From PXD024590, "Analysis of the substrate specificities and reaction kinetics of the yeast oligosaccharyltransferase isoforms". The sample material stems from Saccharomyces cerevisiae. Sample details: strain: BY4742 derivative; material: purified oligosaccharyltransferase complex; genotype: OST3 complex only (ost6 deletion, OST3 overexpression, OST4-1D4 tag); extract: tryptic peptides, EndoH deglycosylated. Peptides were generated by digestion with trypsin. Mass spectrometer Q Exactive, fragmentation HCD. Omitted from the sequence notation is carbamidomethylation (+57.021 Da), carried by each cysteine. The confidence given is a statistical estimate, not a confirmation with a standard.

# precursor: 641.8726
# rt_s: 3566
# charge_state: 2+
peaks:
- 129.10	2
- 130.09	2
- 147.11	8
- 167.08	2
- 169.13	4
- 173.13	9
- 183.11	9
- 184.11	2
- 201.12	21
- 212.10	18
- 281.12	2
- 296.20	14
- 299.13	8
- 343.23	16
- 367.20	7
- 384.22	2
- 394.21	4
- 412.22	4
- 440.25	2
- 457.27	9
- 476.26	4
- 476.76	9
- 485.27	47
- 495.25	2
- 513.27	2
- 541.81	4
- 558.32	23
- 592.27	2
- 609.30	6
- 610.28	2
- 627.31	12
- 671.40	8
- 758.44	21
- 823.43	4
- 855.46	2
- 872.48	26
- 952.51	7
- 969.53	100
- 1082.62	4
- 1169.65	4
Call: ISIPNSITNPVK
ID confidence: very high, 99%
Competing matches: none
Mods: none
Formula: C57H99N15O18
Theoretical neutral mass: 1281.7293 Da
Precursor mass error: +1.1 ppm
Share of listed intensity explained: 92%
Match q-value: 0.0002
Observed mass: 1281.731 Da
Fragment annotation:
- 147.11: y1
- 343.23: y3
- 457.27: y4
- 558.32: y5
- 671.40: y6
- 758.44: y7
- 872.48: y8
- 969.53: y9
- 485.27: y9^2
- 1082.62: y10
- 541.81: y10^2
- 1169.65: y11
- 201.12: b2
- 129.10: y1-H2O
- 130.09: y1-NH3
- 440.25: y4-NH3
- 855.46: y8-NH3
- 952.51: y9-NH3
- 476.26: y9-H2O^2
- 476.76: y9-NH3^2
- 183.11: b2-H2O
- 296.20: b3-H2O
- 173.13: a2
- 184.11: int(PN-CO)
- 212.10: int(PN)
- 281.12: int(PNS-H2O)
- 299.13: int(PNS)
- 412.22: int(SIPN)
- 513.27: int(PNSIT)
- 627.31: int(PNSITN)